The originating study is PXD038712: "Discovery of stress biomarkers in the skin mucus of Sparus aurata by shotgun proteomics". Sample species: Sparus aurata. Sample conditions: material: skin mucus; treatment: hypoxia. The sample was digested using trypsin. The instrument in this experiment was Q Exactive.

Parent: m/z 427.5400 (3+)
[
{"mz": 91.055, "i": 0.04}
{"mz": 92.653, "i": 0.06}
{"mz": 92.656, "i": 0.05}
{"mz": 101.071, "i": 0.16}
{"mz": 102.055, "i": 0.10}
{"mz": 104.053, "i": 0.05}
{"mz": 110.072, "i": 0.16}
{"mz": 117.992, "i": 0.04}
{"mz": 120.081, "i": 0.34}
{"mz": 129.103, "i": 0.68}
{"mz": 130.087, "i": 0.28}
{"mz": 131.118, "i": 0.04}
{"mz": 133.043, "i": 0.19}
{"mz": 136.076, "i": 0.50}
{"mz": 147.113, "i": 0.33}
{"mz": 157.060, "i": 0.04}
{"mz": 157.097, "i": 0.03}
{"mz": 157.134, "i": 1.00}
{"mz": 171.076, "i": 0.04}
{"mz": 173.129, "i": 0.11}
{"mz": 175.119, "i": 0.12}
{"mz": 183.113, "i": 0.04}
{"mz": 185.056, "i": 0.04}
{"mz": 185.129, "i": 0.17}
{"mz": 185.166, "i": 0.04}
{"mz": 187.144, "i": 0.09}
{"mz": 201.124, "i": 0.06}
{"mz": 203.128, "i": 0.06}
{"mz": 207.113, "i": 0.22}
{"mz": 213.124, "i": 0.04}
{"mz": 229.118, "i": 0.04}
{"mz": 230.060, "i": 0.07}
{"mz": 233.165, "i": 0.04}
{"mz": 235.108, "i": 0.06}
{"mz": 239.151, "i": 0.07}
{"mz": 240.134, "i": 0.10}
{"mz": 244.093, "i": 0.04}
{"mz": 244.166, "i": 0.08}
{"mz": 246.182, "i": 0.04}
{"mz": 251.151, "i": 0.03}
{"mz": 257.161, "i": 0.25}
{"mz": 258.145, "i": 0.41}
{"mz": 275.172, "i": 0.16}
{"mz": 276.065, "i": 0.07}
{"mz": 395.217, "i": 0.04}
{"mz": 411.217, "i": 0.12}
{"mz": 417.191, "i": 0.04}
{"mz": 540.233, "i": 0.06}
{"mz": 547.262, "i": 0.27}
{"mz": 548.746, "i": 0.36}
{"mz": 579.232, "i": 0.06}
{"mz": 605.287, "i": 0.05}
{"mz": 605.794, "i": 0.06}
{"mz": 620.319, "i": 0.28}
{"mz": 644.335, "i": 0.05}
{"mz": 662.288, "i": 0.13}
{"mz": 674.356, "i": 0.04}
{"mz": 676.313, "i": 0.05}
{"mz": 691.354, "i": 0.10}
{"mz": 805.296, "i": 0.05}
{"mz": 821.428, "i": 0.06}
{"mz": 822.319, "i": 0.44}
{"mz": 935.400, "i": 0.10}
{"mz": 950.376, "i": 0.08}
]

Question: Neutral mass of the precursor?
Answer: By the relation M = (m/z − 1.00728) × 3, M is 1279.598 Da.

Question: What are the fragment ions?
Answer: {"157.134": "a2", "129.103": "y1-H2O", "258.145": "y2-NH3", "548.746": "y8++", "120.081": "F immonium", "147.113": "y1", "130.087": "y1-NH3", "547.262": "internal-DFRQ", "257.161": "y2-H2O", "133.043": "C(cam) immonium", "185.129": "b2", "101.071": "Q immonium", "275.172": "y2", "411.217": "y6++", "579.232": "internal-C[+57.0215]DFR", "540.233": "y8-NH3++", "821.428": "y6", "605.794": "y9++ isotope", "605.287": "y9++", "674.356": "y5"}

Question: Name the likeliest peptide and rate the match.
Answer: ALC[+57.0215]DFRQDQK (prob. 0.99)

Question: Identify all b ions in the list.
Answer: b2.